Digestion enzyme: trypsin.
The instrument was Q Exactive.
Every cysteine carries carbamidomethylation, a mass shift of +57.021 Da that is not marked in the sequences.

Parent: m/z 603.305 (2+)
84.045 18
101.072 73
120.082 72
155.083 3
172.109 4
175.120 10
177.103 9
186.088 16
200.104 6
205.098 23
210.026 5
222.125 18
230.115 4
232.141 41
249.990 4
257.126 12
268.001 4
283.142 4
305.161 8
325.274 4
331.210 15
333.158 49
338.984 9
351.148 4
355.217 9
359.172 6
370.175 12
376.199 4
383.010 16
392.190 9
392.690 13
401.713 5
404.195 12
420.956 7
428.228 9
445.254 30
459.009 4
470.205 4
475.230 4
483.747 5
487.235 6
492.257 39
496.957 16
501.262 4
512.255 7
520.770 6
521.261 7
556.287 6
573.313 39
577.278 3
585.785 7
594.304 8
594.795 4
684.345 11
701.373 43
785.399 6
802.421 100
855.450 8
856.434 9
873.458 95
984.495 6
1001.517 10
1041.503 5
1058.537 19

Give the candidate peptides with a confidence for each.
FGQATQQNVGR 99%

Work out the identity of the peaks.
175.120: y1
232.141: y2
331.210: y3
445.254: y4
573.313: y5
701.373: y6
802.421: y7
401.713: y7(2+)
873.458: y8
1001.517: y9
501.262: y9(2+)
1058.537: y10
205.098: b2
333.158: b3
404.195: b4
428.228: y4-NH3
556.287: y5-NH3
684.345: y6-NH3
785.399: y7-NH3
855.450: y8-H2O
856.434: y8-NH3
984.495: y9-NH3
492.257: y9-H2O(2+)
1041.503: y10-NH3
520.770: y10-H2O(2+)
521.261: y10-NH3(2+)
487.235: b5-H2O
177.103: a2
305.161: a3
376.199: a4
594.304: p-H2O(2+)
594.795: p-NH3(2+)
172.109: internal-QA-CO
186.088: internal-GQ
200.104: internal-QA
230.115: internal-TQ
257.126: internal-QQ
84.045: Q-NH3 immonium
101.072: Q immonium
120.082: F immonium

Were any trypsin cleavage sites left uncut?
Missed cleavages: none.

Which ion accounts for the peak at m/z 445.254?
The peak at m/z 445.254 belongs to y4, i.e. the last 4 residues (NVGR), charge 1+.

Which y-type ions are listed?
y1, y2, y3, y4, y5, y6, y7, y8, y9 and y10.